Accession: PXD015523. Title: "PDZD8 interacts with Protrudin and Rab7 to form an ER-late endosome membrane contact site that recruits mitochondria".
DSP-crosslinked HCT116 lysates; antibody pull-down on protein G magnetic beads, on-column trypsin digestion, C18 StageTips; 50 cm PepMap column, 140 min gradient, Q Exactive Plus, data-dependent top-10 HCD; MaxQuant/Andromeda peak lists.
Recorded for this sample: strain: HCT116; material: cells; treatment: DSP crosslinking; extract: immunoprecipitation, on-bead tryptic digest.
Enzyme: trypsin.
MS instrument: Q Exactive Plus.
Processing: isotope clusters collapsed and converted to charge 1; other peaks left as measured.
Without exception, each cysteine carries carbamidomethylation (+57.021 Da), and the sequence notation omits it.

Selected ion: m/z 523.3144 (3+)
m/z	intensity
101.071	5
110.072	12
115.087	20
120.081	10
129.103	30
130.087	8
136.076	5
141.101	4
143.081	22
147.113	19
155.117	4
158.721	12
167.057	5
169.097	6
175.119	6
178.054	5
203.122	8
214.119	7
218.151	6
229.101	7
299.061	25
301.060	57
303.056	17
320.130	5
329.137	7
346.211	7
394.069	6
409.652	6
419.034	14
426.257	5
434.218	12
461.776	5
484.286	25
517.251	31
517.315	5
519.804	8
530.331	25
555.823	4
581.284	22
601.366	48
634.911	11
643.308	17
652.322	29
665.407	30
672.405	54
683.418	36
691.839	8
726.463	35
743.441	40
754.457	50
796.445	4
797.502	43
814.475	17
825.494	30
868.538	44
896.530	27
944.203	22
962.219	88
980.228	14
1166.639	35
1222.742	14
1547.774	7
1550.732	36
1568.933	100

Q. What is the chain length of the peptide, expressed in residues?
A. Residue count: 16.

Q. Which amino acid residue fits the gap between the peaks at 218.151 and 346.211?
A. That is a gap of 128.060, so it matches glutamine (Q) (residue mass 128.059).

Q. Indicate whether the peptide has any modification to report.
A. No.

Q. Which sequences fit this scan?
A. LRVDKAAAAAAALQAK, 0.99

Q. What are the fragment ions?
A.
  101.071 imm. Q
  129.103 y1-H2O
  130.087 y1-NH3
  147.113 y1
  214.119 AAA internal
  218.151 y2
  346.211 y3
  484.286 b4
  517.315 prec-H2O^3
  519.804 b11^2
  530.331 y5
  601.366 y6
  665.407 b6-H2O
  672.405 y7
  683.418 b6
  726.463 a7
  743.441 y8
  754.457 b7
  797.502 a8
  814.475 y9
  825.494 b8
  868.538 a9
  896.530 b9

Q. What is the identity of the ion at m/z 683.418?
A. The identity of the m/z 683.418 peak is b6: the first 6 residues (LRVDKA), charge 1+.